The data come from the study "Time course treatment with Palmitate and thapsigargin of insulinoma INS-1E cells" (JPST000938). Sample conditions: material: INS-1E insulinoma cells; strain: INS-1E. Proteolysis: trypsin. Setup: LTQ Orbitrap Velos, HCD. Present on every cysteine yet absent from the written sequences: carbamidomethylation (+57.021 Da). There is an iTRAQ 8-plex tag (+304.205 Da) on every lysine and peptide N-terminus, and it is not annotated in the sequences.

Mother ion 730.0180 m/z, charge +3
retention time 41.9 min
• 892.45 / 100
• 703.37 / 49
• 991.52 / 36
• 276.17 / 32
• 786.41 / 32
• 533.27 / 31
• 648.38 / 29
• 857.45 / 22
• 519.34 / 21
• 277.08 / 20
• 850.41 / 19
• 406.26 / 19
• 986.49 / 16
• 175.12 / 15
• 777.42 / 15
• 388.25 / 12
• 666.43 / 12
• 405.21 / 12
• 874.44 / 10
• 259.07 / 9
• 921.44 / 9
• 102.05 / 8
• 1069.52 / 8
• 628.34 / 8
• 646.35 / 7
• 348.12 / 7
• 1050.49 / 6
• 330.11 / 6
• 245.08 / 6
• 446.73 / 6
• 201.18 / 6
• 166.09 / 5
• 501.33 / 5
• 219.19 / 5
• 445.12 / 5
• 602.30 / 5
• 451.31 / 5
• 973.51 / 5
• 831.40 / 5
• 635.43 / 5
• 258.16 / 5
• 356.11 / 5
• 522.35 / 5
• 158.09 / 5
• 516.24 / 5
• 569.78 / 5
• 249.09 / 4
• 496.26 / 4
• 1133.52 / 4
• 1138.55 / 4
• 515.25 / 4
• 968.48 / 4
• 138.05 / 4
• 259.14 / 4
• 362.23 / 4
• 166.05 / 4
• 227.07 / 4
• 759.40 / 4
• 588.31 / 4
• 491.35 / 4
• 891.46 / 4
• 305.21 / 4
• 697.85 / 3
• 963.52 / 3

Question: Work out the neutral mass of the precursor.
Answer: M = (m/z − 1.00728) × 3 = 2187.032 Da.

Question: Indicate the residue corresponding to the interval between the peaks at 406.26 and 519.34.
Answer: Subtraction gives 113.08, which matches the residue mass of leucine or isoleucine (L/I) (113.08).

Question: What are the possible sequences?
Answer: TLEEDVM(ox)EAM(ox)GIQETR (prob. 99%)

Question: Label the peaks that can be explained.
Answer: 892.45: b5, 703.37: y6, 991.52: b6, 276.17: y2, 786.41: y7-CH4SO, 533.27: y4, 648.38: b3, 857.45: y8-CH4SO, 519.34: b2, 277.08: int. M(ox)E, 850.41: y7, 406.26: b1, 986.49: y9-CH4SO, 175.12: y1, 777.42: b4, 405.21: y3, 874.44: b5-H2O, 259.07: int. M(ox)E-H2O, 921.44: y8, 102.05: imm. E, 628.34: y5-H2O, 646.35: y5, 348.12: int. M(ox)EA, 1050.49: y9, 330.11: int. M(ox)EA-H2O, 245.08: int. ED, 501.33: b2-H2O, 973.51: b6-H2O, 258.16: y2-H2O, 158.09: y1-NH3, 516.24: y4-NH3, 249.09: int. M(ox)E-CO, 1133.52: y10-CH4SO, 1138.55: b7, 515.25: y4-H2O, 259.14: y2-NH3, 227.07: int. ED-H2O, 491.35: a2, 305.21: cleaved tag, 963.52: a6

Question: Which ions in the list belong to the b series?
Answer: b1, b2, b3, b4, b5, b6 and b7.

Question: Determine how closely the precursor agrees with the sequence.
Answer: We calculate m/z 730.0187, so the error is -0.9 ppm.